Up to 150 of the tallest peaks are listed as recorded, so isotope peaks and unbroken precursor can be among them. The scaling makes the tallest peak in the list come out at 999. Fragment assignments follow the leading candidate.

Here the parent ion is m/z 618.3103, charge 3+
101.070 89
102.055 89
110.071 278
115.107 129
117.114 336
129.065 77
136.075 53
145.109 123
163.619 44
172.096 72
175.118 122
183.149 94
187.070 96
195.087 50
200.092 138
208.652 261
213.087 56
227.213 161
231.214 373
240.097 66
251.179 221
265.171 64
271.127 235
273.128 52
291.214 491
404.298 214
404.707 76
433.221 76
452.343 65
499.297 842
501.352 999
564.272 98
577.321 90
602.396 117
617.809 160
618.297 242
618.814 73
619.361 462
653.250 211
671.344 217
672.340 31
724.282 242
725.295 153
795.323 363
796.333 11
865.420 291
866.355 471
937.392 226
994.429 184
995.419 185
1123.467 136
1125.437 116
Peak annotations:
mz,ion
501.352,y3
291.214,y1
866.355,b9
795.323,b8
117.114,reporter ion
110.071,imm. H
724.282,b7
937.392,b10
251.179,y3^2
404.298,y2
653.250,b6
994.429,b11
1123.467,b12
115.107,reporter ion
145.109,tag ion
602.396,y4
187.070,internal-EG
101.070,imm. Q
102.055,imm. E
129.065,internal-AG
796.333,b8 iso1
Top candidate: [Acetyl]-ASEGEHAAAAGEQTPLK[iTRAQ4plex]
Match confidence: confident
PTMs: acetylation on the N-terminus and an iTRAQ 4-plex tag on K17
Molecular formula: C75[13C]3H125N22[15N]O29
Mass error: +0.3 ppm
Backbone bonds with an ion: 11 of 16
Order not shown by the fragments: A1-H6

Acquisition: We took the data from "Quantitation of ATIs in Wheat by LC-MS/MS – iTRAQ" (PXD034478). The study's record names Triticum aestivum and Triticum turgidum subsp. durum. Amylase/trypsin inhibitors (ATIs) were silenced in common wheat (Bobwhite, by RNAi) and durum wheat (Svevo, by CRISPR-Cas9 editing), and controls and silenced lines were compared by several LC-MS/MS quantitation approaches. In this iTRAQ dataset each durum or common wheat repetition combined the control cultivar (two channels) and one silenced line (two channels) in a 4-plex, fractionated into 12 high-pH fractions. Flour extracted with 50% 1-propanol/Tris/DTT (total extractable protein), acetone precipitation, trypsin digestion, iTRAQ 4-plex labelling, high-pH RP fractionation into 12 fractions, nanoLC on PepMap C18 with Q Exactive HF DDA. Recorded for this sample: material: wholemeal flour (grain); extract: total extractable protein (50% 1-propanol, Tris-HCl, DTT), tryptic peptides; itraq mix: control cultivar (114, 116) and ATI-silenced line (115, 117). Proteolytic enzyme: trypsin. Data acquired on Q Exactive HF.